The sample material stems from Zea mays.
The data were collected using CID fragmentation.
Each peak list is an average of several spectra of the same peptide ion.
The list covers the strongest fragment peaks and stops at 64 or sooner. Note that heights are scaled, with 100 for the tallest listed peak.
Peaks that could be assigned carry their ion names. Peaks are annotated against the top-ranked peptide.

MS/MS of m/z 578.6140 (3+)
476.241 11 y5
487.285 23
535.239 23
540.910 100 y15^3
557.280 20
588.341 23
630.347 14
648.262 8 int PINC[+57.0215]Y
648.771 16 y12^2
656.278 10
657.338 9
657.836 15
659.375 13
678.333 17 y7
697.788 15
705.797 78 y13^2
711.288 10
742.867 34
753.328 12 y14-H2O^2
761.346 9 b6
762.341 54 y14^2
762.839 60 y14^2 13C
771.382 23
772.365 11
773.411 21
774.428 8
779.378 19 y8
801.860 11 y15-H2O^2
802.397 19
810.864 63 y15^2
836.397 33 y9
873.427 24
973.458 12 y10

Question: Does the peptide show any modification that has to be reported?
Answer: Yes: carbamidomethylation on C5.

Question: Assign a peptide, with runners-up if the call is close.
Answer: LPINC[+57.0215]YHGTTTANSGK
Confidence: confident, 99%
Also possible: none close